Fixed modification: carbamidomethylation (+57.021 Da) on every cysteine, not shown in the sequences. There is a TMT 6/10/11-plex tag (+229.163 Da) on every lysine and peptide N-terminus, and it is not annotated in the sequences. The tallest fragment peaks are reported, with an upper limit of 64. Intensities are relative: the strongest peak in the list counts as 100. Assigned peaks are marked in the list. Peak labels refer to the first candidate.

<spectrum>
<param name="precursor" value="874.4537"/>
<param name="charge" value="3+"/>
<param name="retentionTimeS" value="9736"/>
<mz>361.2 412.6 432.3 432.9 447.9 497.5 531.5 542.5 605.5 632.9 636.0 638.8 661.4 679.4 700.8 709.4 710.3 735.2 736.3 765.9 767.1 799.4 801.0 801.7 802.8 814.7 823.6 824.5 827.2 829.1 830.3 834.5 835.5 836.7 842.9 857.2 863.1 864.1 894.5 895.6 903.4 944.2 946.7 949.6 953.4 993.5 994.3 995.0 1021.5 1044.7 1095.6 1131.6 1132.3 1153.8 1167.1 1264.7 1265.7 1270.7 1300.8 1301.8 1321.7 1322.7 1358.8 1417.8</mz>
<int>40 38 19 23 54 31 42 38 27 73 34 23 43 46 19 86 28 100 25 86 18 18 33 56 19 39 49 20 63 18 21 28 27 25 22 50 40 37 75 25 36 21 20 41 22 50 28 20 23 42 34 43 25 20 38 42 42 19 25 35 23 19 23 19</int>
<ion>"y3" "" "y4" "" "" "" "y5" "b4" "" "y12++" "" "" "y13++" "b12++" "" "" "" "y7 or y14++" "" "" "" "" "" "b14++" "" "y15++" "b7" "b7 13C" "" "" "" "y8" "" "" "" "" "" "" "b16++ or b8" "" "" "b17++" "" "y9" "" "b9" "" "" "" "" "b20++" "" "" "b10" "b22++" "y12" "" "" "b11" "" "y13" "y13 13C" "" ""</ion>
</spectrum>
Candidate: AAGLPALAVCFGPFADVGM[Oxidation]VAADR - 99%
Modifications: oxidation on M19
Molecular formula: C114[13C]4H186N29[15N]O33S2
Monoisotopic mass: 2620.3345 Da
Intensity explained: 43%
Backbone bonds with an ion: 14 of 23
Source protein: Narbonolide/10-deoxymethynolide synthase PikA1 (PAPYR_8948, A0ABQ8U9J5)
Organism: Paratrimastix pyriformis
Observed mass: 2620.339 Da
Residues whose order the peaks leave open: A1-L4, P5-L7, A8-V9, P13-F14, G18-M19, D23-R24

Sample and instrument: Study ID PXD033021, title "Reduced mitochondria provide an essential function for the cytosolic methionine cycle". The sample analysed here came from Paratrimastix pyriformis. Conditions of this sample: material: cells; tmt channels: differential centrifugation subcellular fractions (LOPIT). Proteins were subjected to digestion with trypsin. The instrument was Orbitrap Fusion, and the fragmentation method was CID. Fragments were measured at unit resolution, so match them within 0.5 m/z.